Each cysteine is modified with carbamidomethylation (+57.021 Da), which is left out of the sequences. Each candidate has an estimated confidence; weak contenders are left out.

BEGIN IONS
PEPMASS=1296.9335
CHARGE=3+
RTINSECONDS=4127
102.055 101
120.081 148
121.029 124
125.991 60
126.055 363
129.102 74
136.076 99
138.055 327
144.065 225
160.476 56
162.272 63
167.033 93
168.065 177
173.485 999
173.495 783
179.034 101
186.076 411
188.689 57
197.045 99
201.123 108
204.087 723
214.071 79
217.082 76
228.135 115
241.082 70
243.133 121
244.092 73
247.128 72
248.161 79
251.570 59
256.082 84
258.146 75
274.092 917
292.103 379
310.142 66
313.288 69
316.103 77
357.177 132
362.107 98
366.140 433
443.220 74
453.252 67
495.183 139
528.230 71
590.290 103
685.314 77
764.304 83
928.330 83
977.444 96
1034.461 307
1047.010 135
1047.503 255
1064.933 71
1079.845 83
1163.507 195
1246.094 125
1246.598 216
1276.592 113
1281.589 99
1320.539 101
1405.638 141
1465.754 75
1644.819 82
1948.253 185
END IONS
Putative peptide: EVSSPDDLELELENLEINDDTLELEGGDEAEDLTK [uncertain]
Peak identities:
- 248.161: y2
- 977.444: y9
- 1034.461: y10
- 1163.507: y11
- 1276.592: y12
- 1405.638: y13
- 1281.589: y23^2
- 129.102: y1-H2O
- 102.055: a1
- 201.123: a2

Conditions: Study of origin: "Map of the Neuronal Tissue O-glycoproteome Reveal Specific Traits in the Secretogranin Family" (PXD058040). Species: Homo sapiens. Sample conditions: strain: SH-SY5Y; material: conditioned culture medium (secretome); genotype: wild type; medium: serum-free RPMI. The enzyme used for digestion was trypsin. Instrument: Orbitrap Fusion (fragmentation by HCD).